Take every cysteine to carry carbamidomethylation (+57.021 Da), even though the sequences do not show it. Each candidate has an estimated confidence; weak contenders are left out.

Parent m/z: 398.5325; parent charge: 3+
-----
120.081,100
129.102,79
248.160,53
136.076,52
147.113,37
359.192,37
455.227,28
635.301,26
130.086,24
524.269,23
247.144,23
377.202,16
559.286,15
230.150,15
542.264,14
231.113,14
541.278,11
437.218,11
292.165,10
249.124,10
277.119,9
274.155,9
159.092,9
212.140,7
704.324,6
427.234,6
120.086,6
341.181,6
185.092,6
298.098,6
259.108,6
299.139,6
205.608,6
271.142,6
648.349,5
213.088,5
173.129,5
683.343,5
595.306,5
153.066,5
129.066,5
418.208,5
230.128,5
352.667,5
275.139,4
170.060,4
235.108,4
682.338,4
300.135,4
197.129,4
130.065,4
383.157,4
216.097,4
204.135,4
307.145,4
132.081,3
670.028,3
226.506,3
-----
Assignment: KYYSQFETK
Probability: 99%
Could also be: none close
Mods: none
Theoretical neutral mass: 1192.5764 Da
Precursor error: -0.6 ppm
Share of listed intensity explained: 72%
Cleavages seen: 7 of 8
Protein's organism: Trichoplusia ni
Fragment annotation:
147.113: y1
248.160: y2
377.202: y3
524.269: y4
292.165: b2
455.227: b3
542.264: b4
129.102: y1-H2O
130.086: y1-NH3
230.150: y2-H2O
359.192: y3-H2O
635.301: y5-NH3
274.155: b2-H2O
275.139: b2-NH3
437.218: b3-H2O
427.234: a3
216.097: internal-SQ
249.124: internal-FE-CO
259.108: internal-FE-H2O
277.119: internal-FE
120.081: immonium F
136.076: immonium Y

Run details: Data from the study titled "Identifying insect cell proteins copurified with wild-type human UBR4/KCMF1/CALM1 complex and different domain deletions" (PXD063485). Derived from Trichoplusia ni. The sample was digested using trypsin. Acquisition details: instrument Orbitrap Exploris 480, fragmentation HCD.